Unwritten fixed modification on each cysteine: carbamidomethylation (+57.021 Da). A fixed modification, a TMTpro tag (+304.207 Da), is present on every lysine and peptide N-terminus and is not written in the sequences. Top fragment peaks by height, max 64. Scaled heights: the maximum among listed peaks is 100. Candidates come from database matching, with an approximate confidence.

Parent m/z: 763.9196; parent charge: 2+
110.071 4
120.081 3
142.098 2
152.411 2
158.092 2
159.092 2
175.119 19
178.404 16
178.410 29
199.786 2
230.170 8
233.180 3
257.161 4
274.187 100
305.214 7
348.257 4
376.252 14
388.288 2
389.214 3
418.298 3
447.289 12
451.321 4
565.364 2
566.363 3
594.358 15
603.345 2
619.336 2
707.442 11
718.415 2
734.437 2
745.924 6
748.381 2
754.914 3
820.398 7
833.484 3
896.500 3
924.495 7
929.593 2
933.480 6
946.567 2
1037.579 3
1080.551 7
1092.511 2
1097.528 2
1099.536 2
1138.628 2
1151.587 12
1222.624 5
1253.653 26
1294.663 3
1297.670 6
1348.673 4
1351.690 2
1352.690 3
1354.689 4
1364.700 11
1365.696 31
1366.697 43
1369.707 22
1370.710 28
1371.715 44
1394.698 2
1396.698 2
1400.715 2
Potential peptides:
  AAFLGCLTDVR	99%
Modifications: only the fixed ones | Molecular formula: C61[13C]7H112N16[15N]2O19S | Calculated mass: 1525.8247 Da | Matched intensity: 46% | Protein's organism: Homo sapiens
Identified fragments: 175.119: y1+, 274.187: y2+, 389.214: y3+, 603.345: y5+, 820.398: y7+, 933.480: y8+, 1080.551: y9+, 1151.587: y10+, 376.252: b1+, 447.289: b2+, 594.358: b3+, 707.442: b4+, 924.495: b6+, 1037.579: b7+, 1138.628: b8+, 1253.653: b9+, 158.092: y1-NH3+, 257.161: y2-NH3+, 348.257: a1+, 566.363: a3+, 896.500: a6+, 754.914: p-H2O++, 120.081: immonium F, 305.214: whole tag

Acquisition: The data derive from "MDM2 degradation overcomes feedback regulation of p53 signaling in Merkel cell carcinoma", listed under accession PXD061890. The specimen is from Homo sapiens. Proteolytic enzyme: trypsin. MS/MS on Orbitrap Fusion Lumos, fragmentation by HCD.